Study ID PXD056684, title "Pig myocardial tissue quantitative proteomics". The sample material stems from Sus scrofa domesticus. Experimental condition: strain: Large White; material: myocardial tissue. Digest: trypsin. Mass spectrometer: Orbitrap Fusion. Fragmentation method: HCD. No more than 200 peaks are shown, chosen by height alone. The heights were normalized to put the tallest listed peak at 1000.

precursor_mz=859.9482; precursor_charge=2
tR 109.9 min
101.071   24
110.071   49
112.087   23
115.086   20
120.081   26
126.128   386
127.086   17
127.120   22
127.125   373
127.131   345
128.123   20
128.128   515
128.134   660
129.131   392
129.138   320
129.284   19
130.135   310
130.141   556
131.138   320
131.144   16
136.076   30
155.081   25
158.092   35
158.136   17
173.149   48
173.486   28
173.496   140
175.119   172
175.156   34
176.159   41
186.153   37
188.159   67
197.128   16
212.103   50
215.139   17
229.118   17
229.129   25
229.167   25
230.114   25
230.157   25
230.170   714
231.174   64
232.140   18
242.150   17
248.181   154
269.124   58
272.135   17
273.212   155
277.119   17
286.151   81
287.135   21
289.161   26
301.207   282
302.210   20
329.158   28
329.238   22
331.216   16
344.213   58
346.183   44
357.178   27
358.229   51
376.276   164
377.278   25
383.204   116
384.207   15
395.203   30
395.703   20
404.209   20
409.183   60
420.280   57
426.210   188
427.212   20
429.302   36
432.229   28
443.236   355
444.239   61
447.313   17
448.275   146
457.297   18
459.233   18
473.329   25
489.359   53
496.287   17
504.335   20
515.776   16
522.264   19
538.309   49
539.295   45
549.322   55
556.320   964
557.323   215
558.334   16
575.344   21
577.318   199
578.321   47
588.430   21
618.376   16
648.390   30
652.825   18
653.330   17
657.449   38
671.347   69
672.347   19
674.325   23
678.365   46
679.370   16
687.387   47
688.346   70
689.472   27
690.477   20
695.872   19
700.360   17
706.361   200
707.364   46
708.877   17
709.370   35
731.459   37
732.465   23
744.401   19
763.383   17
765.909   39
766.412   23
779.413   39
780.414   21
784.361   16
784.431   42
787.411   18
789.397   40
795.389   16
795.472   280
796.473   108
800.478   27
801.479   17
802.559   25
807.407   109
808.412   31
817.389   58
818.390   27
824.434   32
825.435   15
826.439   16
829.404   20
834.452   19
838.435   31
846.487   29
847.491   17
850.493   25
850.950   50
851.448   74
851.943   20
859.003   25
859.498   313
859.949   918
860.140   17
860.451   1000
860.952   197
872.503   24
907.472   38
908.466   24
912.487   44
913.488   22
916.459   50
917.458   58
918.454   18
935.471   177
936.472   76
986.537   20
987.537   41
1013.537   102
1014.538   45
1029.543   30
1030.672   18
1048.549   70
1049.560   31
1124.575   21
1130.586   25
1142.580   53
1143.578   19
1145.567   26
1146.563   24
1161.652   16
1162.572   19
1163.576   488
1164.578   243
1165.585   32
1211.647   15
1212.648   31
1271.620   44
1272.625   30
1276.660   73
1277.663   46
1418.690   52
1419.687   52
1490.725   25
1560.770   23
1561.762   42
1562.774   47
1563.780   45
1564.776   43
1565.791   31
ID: [TMT6plex]-AFEETQIDIPGGGR [near certain]
Mods: a TMT 6/10/11-plex tag on the N-terminus
Formula: C72[13C]4H120N19[15N]O25
Calculated mass: 1717.8838 Da
Mass error: -1.1 ppm
Intensity explained: 77%
Backbone bonds with an ion: 13 of 13
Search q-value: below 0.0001
Assigned peaks: y1 +R = 175.12 | y2 +G = 232.14 | y3 +G = 289.16 | y4 +G = 346.18 | y5 +P = 443.24 | y6 +I = 556.32 | y7 +D = 671.35 | y8 +I = 784.43 | y9 +Q = 912.49 | y10 +T = 1013.54 | y11 +E = 1142.58 | y12 +E = 1271.62 | y13 +F = 1418.69 | b1 +[TMT6plex]-A = 301.21 | b2 +F = 448.28 | b3 +E = 577.32 | b4 +E = 706.36 | b5 +T = 807.41 | b6 +Q = 935.47 | b7 +I = 1048.55 | b8 +D = 1163.58 | b9 +I = 1276.66 | y1-NH3 = 158.09 | y3-NH3 = 272.14 | y4-NH3 = 329.16 | y5-NH3 = 426.21 | y6-NH3 = 539.30 | y11-H2O = 1124.58 | b4-H2O = 688.35 | b5-H2O = 789.40 | b6-H2O = 917.46 | b8-H2O = 1145.57 | a1 = 273.21 | a2 = 420.28 | a3 = 549.32 | a4 = 678.37 | a5 = 779.41 | a6 = 907.47 | precursor-H2O 2+ = 850.95 | precursor 2+ = 859.95 | PG-CO internal = 127.09 | PG internal = 155.08 | PGG internal = 212.10 | ID internal = 229.12 | TQ internal = 230.11 | QI internal = 242.15 | PGGG internal = 269.12 | FE internal = 277.12 | QID internal = 357.18 | imm. Q = 101.07 | imm. R-NH3 = 112.09 | imm. F = 120.08 | whole tag = 230.17 | reporter ion = 126.13 | reporter ion = 127.12 | reporter ion = 127.13 | reporter ion = 127.13 | reporter ion = 128.12 | reporter ion = 128.13 | reporter ion = 128.13 | reporter ion = 129.13 | reporter ion = 129.14 | reporter ion = 130.14 | reporter ion = 130.14 | reporter ion = 131.14 | reporter ion = 131.14 | whole tag iso1 = 231.17 | b1 iso1 = 302.21 | y5-NH3 iso1 = 427.21 | y5 iso1 = 444.24 | y6 iso1 = 557.32 | b3 iso1 = 578.32 | y7 iso1 = 672.35 | a4 iso1 = 679.37 | b4 iso1 = 707.36 | a5 iso1 = 780.41 | b5 iso1 = 808.41 | precursor-H2O 2+ iso1 = 851.45 | precursor-H2O 2+ iso2 = 851.94 | precursor 2+ iso1 = 860.45 | precursor 2+ iso2 = 860.95 | y9 iso1 = 913.49 | b6-H2O iso1 = 918.45 | b6 iso1 = 936.47 | y10 iso1 = 1014.54 | b7 iso1 = 1049.56 | y11 iso1 = 1143.58 | b8-H2O iso1 = 1146.56 | b8 iso1 = 1164.58 | b8 iso2 = 1165.59 | y12 iso1 = 1272.63 | b9 iso1 = 1277.66 | y13 iso1 = 1419.69
Probable second peptide in the scan: [TMT6plex]-QQSDEVLTVIK[TMT6plex] (2+, m/z 859.51): y1 = 376.28 | y2 = 489.36 | y3 = 588.43 | y4 = 689.47 | y5 = 802.56 | b5 = 817.39 | b6 = 916.46 | b7 = 1029.54 | y7 = 1030.67 | b8 = 1130.59